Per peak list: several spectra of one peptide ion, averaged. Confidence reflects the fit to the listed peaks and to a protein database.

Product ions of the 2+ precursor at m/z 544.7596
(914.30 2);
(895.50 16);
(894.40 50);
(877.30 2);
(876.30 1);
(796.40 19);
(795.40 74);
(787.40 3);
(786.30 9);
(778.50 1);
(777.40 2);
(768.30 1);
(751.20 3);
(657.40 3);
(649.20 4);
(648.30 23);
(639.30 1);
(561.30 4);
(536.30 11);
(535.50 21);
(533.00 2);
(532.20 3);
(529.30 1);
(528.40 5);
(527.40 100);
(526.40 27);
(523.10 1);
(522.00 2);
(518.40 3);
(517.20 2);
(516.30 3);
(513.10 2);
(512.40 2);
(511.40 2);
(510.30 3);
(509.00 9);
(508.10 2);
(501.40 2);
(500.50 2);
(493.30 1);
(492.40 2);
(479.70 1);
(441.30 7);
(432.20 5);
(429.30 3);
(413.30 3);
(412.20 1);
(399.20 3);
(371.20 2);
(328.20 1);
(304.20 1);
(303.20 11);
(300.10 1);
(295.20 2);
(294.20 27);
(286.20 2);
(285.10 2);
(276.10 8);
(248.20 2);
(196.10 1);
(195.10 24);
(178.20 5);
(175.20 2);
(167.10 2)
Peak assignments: 175.20 [y1 +R], 303.20 [y2 +Q], 432.20 [y3 +E], 561.30 [y4 +E], 648.30 [y5 +S], 795.40 [y6 +F], 894.40 [y7 +V], 516.30 [y8(2+) +H], 195.10 [b2 +GH], 294.20 [b3 +V], 441.30 [b4 +F], 657.40 [b6 +SE], 786.30 [b7 +E], 914.30 [b8 +Q], 286.20 [y2-NH3], 276.10 [b3-H2O], 510.30 [b5-H2O], 413.30 [a4], 649.20 [y5 isotope], 787.40 [b7 isotope], 796.40 [y6 isotope], 895.50 [y7 isotope]
Peptide call: GHVFSEEQR
Estimated probability: 99%
Modified residues: none
Calculated monoisotopic mass: 1087.5047 Da
Share of listed intensity explained: 55%
Bond coverage: 8 of 8
Order not fixed by the main ion series: none

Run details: Organism(s): Schizosaccharomyces pombe. Fragmented using CID. Fragment tolerance: 0.5 m/z.